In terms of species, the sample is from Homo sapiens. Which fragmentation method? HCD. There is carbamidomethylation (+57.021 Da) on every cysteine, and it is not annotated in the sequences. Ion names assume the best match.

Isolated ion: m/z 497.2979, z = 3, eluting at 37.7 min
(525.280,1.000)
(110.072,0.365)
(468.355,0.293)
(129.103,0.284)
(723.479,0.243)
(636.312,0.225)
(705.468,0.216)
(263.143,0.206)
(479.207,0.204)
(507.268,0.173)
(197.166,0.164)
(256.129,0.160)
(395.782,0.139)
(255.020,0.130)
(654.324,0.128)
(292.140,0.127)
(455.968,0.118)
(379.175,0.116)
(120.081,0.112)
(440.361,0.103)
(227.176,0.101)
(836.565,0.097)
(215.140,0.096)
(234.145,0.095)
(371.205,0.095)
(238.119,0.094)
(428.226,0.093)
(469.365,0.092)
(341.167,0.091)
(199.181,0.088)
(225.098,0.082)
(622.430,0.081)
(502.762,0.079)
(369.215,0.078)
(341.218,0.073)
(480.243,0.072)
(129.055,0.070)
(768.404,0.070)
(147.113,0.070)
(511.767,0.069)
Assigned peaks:
y1	147.11
y2	234.15
y3	371.21
y4	428.23
y5	525.28
y5++	263.14
y6	654.32
y10++	511.77
b4	468.36
b6	622.43
b7	723.48
b8	836.57
y1-H2O	129.10
y5-H2O	507.27
y6-H2O	636.31
y10-H2O++	502.76
b7-H2O	705.47
a4	440.36
internal IL-CO	199.18
internal TL	215.14
internal HS	225.10
internal IL	227.18
internal PGT-H2O	238.12
internal PGT	256.13
internal PGH	292.14
internal IPGT	369.22
internal PGHS	379.18
immonium H	110.07
Top candidate: KILIPGTLEPGHSK
Estimated probability: 0.99
Modifications: none
Molecular formula: C68H116N18O19
Calculated monoisotopic mass: 1488.8664 Da
Precursor mass error: +3.7 ppm
Backbone bonds with an ion: 9 of 13
Source protein: Myeloid cell surface antigen CD33 (CD33, P20138)
Residues: 146-159
Order taken from the database: K1-I4, P5-G6